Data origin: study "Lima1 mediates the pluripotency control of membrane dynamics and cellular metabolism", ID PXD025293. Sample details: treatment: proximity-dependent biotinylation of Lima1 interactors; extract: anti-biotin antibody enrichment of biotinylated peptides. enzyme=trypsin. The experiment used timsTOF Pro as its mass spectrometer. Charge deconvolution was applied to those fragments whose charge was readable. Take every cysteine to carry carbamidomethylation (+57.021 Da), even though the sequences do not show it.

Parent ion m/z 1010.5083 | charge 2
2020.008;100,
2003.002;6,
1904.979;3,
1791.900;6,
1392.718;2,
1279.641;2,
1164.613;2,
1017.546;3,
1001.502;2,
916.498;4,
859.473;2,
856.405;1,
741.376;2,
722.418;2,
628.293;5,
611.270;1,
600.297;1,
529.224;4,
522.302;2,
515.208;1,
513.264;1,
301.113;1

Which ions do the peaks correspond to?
[(522.30, "y4+"), (722.42, "y6+ +SL"), (859.47, "y7+ +H"), (916.50, "y8+ +G"), (1017.55, "y9+ +T"), (1164.61, "y10+ +F"), (1279.64, "y11+ +D"), (1392.72, "y12+ +I"), (1791.90, "y16+"), (1904.98, "y17+ +L"), (529.22, "b5+"), (628.29, "b6+ +V"), (741.38, "b7+ +I"), (856.41, "b8+ +D"), (611.27, "b6-NH3+"), (600.30, "a6+"), (1001.50, "parent-H2O++"), (2020.01, "parent+"), (301.11, "GQD internal")]

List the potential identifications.
DLGQDVIDFTGHSLALYR (prob. 99%)

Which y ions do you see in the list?
y4, y6, y7, y8, y9, y10, y11, y12, y16 and y17.

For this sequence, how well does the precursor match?
theoretical_mz=1010.5104; error=-2.0 ppm.

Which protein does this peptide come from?
Rab GDP dissociation inhibitor beta (Gdi2, Q61598), residues 176 to 193.